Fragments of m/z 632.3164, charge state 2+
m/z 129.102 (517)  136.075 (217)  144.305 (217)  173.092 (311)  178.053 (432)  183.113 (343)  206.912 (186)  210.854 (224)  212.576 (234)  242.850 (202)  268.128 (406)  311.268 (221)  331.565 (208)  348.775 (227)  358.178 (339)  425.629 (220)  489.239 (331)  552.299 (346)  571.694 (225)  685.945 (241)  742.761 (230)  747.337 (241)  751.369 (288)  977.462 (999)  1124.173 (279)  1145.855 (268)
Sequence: KGTEPM(ox)QIISGS
Posterior probability: 35%
Lower-ranked matches: none in contention
Peaks accounted for: 751.369 y7, 977.462 y9

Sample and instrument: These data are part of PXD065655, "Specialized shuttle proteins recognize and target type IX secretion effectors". Biological source: Flavobacterium johnsoniae. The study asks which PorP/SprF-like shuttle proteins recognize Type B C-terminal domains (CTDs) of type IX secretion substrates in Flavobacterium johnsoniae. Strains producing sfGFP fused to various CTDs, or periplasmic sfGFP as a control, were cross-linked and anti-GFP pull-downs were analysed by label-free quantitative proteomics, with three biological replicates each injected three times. Experimental condition: strain: CJ1827 (streptomycin-resistant derivative of ATCC 17061); material: cell lysate; medium: Casitone Yeast Extract (CYE); extract: anti-GFP co-immunoprecipitation after DSSO cross-linking. The digest was prepared with trypsin. These spectra were measured on Q Exactive Plus. Fragment peaks have been charge-reduced to 1+ wherever their charge could be determined.